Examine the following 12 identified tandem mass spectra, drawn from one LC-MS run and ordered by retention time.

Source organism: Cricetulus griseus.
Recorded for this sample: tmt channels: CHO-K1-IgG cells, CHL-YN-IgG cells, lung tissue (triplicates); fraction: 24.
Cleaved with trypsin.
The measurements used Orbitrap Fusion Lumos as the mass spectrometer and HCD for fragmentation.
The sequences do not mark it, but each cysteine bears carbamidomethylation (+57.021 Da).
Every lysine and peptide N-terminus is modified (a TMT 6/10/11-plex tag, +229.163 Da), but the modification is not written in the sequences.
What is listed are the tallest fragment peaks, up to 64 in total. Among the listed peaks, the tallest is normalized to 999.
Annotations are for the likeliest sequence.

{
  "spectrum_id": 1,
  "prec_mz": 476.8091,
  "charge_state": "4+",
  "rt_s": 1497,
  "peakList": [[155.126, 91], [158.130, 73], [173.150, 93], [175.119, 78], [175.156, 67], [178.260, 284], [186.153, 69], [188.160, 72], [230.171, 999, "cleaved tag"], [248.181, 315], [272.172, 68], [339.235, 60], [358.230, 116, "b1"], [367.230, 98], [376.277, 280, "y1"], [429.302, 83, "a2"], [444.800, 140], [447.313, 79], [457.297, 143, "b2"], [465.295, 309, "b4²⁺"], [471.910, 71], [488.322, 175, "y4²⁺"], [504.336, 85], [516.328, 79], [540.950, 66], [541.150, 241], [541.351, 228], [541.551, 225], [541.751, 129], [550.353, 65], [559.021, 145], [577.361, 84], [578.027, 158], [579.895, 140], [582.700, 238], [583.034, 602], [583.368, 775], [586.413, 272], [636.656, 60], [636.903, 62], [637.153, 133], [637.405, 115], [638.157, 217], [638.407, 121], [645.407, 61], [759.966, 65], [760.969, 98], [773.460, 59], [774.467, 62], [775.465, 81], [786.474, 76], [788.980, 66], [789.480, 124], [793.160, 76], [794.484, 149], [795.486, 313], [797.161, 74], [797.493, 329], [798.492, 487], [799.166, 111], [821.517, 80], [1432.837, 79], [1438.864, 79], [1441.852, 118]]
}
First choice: QVKDQNKK - 0.90

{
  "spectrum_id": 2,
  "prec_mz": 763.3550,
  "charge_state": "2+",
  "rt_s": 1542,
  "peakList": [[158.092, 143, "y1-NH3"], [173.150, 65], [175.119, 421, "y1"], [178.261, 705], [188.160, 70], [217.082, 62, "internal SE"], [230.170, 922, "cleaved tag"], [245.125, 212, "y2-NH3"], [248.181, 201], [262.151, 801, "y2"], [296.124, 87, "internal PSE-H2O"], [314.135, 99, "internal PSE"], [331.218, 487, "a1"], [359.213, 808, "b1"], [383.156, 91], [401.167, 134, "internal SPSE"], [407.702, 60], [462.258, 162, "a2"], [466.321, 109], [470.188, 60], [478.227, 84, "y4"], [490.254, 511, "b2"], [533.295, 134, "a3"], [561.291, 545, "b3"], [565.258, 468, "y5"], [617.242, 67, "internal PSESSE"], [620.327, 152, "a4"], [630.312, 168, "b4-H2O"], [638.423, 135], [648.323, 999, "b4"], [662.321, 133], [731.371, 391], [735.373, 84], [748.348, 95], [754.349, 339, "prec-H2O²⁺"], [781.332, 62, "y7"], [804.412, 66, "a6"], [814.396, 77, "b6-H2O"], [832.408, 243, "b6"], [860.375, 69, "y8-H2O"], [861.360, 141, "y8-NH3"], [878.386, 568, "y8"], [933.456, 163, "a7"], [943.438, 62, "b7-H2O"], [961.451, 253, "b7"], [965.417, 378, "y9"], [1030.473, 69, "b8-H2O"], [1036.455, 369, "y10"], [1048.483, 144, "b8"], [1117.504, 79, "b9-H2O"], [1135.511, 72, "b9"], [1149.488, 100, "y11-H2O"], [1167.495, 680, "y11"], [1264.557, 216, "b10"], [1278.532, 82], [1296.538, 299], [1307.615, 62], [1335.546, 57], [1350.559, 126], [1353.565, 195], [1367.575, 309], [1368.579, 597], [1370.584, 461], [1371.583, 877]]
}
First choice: EMASPSESSESR - 0.99

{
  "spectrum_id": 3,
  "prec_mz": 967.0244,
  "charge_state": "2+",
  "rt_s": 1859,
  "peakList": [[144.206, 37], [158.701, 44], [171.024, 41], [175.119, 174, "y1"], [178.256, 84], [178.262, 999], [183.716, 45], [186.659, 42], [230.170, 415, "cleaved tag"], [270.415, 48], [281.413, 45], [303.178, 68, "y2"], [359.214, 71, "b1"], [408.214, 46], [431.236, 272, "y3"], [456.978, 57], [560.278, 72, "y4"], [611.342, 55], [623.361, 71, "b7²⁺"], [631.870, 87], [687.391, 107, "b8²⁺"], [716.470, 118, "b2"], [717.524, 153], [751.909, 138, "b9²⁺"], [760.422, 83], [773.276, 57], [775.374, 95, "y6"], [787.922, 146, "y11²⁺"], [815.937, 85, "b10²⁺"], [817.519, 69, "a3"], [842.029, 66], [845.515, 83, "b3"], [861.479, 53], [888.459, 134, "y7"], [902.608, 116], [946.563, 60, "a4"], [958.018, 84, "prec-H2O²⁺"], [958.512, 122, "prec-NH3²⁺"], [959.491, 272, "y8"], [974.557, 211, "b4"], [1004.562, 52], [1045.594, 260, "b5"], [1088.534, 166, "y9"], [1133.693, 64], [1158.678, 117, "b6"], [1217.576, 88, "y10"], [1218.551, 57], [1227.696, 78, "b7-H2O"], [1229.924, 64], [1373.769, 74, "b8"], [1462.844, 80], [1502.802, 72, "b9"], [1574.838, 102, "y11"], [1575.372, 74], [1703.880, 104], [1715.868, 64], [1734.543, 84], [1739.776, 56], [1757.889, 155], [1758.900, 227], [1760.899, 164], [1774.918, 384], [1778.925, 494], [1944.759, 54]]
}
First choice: EKEEALSQEQQR - 0.99

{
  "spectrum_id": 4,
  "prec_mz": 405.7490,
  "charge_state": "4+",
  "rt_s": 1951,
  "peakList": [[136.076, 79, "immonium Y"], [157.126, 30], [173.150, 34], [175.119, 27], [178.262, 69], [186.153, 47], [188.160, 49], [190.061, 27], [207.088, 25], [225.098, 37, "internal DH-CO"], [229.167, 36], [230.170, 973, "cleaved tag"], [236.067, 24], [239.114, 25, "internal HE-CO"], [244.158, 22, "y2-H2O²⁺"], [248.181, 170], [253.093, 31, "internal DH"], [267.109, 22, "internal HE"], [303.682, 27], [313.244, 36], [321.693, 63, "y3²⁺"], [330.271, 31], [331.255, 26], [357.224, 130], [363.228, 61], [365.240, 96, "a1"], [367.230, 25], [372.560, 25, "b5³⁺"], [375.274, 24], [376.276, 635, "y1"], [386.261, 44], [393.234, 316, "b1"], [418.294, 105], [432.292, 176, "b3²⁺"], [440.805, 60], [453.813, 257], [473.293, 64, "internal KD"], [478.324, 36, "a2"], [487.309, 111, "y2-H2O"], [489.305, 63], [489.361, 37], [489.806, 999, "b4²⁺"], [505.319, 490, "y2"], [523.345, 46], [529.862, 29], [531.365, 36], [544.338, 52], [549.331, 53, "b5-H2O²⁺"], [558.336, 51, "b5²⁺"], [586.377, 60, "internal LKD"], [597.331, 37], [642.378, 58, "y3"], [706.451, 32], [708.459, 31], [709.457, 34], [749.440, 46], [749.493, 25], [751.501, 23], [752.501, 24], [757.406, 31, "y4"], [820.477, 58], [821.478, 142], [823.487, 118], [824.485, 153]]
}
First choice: YLKDHEK - 0.95

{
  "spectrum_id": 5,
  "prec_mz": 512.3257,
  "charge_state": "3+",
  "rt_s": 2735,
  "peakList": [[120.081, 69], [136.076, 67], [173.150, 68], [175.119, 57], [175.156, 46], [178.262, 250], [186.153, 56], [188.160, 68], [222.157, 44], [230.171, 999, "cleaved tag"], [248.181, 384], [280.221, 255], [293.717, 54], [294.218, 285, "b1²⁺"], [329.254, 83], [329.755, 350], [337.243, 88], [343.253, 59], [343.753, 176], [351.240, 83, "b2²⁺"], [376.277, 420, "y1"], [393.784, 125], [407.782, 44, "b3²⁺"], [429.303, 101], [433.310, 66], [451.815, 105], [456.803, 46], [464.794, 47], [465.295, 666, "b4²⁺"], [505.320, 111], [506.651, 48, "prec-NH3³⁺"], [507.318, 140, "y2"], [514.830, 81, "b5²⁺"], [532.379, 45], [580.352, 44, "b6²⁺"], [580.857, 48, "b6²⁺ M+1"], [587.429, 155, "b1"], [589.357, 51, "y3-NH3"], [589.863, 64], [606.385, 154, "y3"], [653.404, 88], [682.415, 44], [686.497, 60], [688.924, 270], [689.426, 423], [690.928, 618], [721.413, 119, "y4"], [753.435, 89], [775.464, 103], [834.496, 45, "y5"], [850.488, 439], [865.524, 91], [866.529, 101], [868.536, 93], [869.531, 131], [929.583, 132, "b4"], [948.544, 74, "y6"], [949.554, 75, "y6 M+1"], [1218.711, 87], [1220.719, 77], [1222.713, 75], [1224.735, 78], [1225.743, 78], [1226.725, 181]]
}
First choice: KNLDVMK - 0.99

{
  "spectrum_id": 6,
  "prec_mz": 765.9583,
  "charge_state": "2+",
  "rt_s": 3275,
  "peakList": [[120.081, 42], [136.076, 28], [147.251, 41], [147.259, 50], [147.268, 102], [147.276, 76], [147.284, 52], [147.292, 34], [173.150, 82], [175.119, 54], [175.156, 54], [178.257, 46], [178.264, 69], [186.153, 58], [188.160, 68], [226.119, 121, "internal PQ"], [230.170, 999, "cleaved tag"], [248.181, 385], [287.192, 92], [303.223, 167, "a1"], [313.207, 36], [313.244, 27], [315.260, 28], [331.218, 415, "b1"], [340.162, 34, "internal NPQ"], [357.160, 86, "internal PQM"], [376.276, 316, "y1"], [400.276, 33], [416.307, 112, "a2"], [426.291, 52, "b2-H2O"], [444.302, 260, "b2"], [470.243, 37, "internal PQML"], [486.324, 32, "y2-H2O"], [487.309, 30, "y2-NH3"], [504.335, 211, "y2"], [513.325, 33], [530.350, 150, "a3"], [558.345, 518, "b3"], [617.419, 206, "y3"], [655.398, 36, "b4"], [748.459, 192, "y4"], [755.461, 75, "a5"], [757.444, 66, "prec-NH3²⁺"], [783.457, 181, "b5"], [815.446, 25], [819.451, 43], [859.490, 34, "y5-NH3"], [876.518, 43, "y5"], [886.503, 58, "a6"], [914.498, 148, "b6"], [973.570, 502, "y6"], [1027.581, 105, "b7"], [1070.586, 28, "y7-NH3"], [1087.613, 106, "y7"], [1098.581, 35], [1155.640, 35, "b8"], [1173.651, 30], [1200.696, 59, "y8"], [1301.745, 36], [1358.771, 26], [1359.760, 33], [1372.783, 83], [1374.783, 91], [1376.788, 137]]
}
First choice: TLNPQMLQK - 0.99

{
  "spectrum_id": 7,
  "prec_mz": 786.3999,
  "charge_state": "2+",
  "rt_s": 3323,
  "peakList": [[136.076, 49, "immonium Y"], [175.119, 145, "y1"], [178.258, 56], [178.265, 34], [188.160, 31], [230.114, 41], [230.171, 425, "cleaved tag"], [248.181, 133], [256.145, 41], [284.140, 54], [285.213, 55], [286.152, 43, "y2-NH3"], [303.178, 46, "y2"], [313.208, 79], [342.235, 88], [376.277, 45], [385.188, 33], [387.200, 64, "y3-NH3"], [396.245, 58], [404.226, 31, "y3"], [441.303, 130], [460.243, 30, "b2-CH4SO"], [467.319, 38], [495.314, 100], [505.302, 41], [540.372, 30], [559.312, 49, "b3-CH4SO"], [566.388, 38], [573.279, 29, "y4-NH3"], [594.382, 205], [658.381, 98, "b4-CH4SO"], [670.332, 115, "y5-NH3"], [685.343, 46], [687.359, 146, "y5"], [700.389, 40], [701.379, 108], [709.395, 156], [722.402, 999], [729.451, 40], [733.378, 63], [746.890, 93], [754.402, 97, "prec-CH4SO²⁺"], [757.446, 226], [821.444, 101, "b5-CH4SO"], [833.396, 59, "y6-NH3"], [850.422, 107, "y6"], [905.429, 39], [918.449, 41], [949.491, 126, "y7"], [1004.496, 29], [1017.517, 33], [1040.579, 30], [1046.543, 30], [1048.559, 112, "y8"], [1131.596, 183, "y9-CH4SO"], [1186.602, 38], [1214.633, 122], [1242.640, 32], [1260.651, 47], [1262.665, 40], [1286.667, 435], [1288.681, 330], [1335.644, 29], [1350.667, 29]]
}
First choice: M[Oxidation]M[Oxidation]VVYPWTQR - 0.99

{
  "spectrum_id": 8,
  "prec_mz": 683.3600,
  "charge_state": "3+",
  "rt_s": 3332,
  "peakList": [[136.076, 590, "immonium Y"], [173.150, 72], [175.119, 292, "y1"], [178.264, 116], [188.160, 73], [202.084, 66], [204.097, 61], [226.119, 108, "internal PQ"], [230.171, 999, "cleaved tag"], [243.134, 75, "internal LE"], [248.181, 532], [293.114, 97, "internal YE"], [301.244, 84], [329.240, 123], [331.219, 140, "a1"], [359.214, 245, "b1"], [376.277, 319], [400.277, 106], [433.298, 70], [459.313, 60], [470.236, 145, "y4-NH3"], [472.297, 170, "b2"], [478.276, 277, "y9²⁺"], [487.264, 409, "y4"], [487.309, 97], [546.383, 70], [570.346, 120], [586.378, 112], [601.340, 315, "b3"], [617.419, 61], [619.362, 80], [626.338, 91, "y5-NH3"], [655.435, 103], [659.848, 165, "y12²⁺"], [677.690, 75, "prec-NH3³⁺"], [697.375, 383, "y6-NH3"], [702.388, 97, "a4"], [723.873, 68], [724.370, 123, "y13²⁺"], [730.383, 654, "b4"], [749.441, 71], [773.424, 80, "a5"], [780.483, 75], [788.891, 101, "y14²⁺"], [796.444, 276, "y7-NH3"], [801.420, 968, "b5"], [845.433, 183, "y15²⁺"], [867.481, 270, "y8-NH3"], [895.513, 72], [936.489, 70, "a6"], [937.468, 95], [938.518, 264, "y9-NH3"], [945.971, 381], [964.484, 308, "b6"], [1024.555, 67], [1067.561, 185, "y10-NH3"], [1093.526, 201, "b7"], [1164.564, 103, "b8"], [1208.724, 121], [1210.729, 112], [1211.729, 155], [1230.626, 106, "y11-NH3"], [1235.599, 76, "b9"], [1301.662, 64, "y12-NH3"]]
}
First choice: ELEEAYEAAVARPQSR - 0.99

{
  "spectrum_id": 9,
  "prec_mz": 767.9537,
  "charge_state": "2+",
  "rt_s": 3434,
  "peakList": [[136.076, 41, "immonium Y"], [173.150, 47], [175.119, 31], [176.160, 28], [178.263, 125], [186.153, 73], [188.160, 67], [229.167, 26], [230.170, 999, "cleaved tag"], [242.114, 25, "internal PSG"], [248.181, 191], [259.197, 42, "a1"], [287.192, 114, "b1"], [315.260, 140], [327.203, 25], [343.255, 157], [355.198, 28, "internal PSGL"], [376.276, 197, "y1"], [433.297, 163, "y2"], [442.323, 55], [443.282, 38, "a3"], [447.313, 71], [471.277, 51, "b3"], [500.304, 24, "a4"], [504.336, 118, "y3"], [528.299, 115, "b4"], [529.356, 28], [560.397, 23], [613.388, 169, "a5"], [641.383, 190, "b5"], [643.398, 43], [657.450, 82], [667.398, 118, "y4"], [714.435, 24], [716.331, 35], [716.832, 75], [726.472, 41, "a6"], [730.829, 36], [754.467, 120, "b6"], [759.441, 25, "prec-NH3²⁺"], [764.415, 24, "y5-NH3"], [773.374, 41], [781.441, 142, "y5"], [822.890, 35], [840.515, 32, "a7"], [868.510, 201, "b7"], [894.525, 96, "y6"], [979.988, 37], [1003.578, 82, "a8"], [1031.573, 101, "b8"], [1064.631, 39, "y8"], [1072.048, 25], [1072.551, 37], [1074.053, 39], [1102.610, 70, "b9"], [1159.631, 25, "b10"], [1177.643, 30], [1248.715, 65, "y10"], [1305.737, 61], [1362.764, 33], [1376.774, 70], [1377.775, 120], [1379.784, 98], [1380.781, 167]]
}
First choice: GPSGLLNYAGK - 0.99

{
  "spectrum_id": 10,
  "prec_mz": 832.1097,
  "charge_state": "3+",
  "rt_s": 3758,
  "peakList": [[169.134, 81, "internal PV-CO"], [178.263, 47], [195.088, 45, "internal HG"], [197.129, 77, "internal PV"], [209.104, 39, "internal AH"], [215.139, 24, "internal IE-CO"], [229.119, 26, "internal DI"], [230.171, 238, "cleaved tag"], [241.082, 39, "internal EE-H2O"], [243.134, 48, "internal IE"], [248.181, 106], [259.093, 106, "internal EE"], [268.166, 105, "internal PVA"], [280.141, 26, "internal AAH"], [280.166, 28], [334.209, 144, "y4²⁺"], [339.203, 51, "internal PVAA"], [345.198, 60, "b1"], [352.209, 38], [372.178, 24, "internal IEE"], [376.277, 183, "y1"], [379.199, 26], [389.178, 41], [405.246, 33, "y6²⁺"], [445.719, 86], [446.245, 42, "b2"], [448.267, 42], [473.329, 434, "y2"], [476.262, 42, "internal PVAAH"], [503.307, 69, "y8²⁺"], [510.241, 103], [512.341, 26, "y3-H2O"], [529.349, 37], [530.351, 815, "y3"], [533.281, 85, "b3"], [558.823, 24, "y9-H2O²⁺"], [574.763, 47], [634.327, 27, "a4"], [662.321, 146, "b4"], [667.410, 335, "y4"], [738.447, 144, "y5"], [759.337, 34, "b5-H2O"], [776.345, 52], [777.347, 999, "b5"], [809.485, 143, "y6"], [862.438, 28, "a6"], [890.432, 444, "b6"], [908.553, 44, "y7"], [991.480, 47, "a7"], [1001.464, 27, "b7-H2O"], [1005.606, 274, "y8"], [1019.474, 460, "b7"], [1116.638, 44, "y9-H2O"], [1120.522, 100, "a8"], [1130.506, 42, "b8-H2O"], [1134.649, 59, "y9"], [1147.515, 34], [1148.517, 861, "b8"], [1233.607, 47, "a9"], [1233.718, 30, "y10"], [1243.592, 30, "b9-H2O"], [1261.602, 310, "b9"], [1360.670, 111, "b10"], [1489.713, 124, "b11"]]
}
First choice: DTSEDIEELVEPVAAHGPK - 0.99

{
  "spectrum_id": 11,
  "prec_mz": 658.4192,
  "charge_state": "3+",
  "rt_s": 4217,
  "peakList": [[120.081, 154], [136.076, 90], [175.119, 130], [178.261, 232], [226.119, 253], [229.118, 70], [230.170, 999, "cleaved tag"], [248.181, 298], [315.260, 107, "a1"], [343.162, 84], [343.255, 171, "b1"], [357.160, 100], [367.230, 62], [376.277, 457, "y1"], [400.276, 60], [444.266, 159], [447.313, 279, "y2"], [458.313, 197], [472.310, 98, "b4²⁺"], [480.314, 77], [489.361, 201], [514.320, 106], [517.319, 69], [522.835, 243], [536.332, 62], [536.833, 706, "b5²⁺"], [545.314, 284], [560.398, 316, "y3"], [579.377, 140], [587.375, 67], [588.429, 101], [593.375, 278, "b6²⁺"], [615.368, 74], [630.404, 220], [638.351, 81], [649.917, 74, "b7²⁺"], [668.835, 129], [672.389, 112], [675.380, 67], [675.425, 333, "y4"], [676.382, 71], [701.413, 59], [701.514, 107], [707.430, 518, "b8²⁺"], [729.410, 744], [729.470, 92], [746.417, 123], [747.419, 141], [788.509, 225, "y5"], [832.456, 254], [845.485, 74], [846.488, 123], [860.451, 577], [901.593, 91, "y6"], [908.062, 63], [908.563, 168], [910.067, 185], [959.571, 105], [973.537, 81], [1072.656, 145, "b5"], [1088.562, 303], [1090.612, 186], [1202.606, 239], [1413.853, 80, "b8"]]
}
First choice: LKGWEIIDLAK - 0.99

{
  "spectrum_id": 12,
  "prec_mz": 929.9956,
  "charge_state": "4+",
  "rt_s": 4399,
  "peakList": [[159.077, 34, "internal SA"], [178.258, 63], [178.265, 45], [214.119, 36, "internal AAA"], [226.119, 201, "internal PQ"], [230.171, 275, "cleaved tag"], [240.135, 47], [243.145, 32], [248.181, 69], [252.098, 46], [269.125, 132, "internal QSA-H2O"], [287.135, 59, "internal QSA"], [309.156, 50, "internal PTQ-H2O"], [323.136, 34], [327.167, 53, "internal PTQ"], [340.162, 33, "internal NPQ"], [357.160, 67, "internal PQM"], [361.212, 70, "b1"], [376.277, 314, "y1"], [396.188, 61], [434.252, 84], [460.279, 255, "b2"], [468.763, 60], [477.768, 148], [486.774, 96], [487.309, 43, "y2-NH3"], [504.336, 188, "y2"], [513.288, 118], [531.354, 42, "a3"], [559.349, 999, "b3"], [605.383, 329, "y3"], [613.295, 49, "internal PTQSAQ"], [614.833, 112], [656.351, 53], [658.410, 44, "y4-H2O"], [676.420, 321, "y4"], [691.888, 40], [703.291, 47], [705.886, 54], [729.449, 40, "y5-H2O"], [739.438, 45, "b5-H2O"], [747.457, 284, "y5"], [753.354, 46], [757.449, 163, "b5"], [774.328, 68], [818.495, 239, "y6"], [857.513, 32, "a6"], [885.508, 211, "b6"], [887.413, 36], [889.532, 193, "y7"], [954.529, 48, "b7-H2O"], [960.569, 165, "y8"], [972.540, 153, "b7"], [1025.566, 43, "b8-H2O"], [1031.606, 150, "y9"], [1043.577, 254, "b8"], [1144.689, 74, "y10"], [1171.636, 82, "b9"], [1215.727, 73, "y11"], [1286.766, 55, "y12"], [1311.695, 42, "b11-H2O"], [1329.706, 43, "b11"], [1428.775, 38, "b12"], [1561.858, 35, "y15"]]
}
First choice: MVVPTQSAQGTVIGSNPQMSGMAALAAAAAATQK - 0.99